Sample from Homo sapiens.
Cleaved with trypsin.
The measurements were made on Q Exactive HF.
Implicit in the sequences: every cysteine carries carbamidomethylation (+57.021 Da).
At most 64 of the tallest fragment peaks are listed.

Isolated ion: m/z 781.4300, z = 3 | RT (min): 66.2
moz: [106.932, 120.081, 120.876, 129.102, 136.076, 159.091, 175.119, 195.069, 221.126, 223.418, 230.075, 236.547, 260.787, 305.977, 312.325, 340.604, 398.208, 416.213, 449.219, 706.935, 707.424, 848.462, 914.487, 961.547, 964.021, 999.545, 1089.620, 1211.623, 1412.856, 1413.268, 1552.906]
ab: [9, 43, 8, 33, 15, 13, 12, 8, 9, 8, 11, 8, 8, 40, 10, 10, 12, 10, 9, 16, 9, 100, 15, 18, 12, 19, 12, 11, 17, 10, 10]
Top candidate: SGSLAVDNADPILKIPFASLASR (prob. 90%)
Molecular formula: C104H172N28O33; Calculated mass: 2341.2642 Da; Precursor error: +1.7 ppm; Intensity explained: 57%; Bonds covered: 8 of 22; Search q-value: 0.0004; From protein: Glycogen debranching enzyme (AGL, P35573); Residues the ladder does not order: S1-L4, D7-D10, P11-L13, P16-S22
Identified fragments: imm(F) 120.081, y1 175.119, internal DN 230.075, b5-H2O 398.208, b5 416.213, y13^2+ 706.935, y8 848.462, y17^2+ 914.487, y9 961.547, y18^2+ 964.021, y19^2+ 999.545, y10 1089.620, y13 1412.856